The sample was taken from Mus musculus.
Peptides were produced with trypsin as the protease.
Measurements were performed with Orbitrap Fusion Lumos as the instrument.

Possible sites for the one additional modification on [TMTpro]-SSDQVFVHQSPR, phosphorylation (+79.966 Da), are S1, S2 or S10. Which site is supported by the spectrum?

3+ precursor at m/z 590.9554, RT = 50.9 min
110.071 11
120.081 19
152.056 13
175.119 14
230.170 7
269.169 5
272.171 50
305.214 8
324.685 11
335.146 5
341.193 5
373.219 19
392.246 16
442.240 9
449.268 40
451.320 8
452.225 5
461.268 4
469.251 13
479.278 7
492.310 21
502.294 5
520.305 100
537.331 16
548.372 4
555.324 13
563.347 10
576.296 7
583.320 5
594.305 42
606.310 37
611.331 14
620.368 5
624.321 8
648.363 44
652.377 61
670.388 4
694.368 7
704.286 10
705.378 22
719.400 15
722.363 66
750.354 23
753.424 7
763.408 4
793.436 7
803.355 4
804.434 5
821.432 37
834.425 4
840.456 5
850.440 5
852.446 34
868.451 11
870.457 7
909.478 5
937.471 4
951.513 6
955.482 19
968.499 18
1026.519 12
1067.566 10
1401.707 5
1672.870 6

Site = S10; peptide = [TMTpro]-SSDQVFVHQS[Phospho]PR. Ion evidence (b3 at 594.305, b4 at 722.363 and b5 at 821.432) fits S10, not S2. There is a fit between b3 at 594.305, b4 at 722.363 and b5 at 821.432 and S10, and none between b3 at 594.305, b4 at 722.363 and b5 at 821.432 and S1.

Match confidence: 99%
Fragment ions: 175.12: y1; 272.17: y2; 704.29: y5; 803.36: y6; 392.25: b1; 479.28: b2; 594.31: b3; 722.36: b4; 821.43: b5; 968.50: b6; 1067.57: b7; 341.19: y3-H3PO4; 469.25: y4-H3PO4; 606.31: y5-H3PO4; 705.38: y6-H3PO4; 852.45: y7-H3PO4; 951.51: y8-H3PO4; 461.27: b2-H2O; 576.30: b3-H2O; 1401.71: b10-H3PO4; 694.37: a4; 793.44: a5; 110.07: immonium H; 120.08: immonium F; 305.21: cleaved tag